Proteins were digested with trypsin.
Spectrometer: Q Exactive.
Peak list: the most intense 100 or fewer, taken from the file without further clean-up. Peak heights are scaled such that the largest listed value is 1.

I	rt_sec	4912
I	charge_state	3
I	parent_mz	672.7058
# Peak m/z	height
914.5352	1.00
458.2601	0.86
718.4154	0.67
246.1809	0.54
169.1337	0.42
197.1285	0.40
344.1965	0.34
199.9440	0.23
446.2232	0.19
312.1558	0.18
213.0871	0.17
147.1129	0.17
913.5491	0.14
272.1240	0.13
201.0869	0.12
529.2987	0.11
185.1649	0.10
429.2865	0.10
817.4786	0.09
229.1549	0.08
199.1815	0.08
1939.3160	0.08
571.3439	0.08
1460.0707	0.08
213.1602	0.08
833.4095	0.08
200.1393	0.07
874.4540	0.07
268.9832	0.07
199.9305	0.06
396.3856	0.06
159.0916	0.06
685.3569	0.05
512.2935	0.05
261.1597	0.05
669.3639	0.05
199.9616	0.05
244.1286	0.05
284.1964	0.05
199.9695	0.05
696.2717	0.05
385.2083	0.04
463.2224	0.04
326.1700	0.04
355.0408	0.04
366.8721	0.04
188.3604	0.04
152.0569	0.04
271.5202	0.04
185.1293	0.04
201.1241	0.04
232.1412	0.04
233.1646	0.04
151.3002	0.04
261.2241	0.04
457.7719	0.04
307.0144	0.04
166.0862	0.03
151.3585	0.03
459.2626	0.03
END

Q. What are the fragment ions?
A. 147.1129: y1 +K | 246.1809: y2 +V | 458.2601: y4 +PD | 571.3439: y5 +L | 718.4154: y6 +F | 817.4786: y7 +V | 914.5352: y8 +P | 457.7719: y8++ | 213.1602: b2 +VL | 284.1964: b3 +A | 833.4095: b8 | 229.1549: y2-NH3 | 185.1649: a2 | 169.1337: int VP-CO | 185.1293: int LA | 197.1285: int VP | 201.0869: int AE | 213.0871: int PD | 233.1646: int FL-CO | 261.1597: int FL | 272.1240: int AEA | 312.1558: int PDV | 326.1700: int LPD | 344.1965: int PVF | 385.2083: int LAEA | 463.2224: int FSDL | 669.3639: int PVFLPD | 459.2626: y4 isotope

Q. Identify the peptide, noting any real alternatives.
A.
  VLAEAFSDLGVPVFLPDVK (probable)

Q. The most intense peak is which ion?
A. m/z 914.5352 corresponds to y8, i.e. the last 8 residues (PVFLPDVK), charge 1+.

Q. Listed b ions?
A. b2, b3 and b8.

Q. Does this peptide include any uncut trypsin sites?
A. Missed cleavages: none.

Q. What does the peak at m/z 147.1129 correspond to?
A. The peak at m/z 147.1129 is the ion y1, which here means the last residue (K), charge 1+.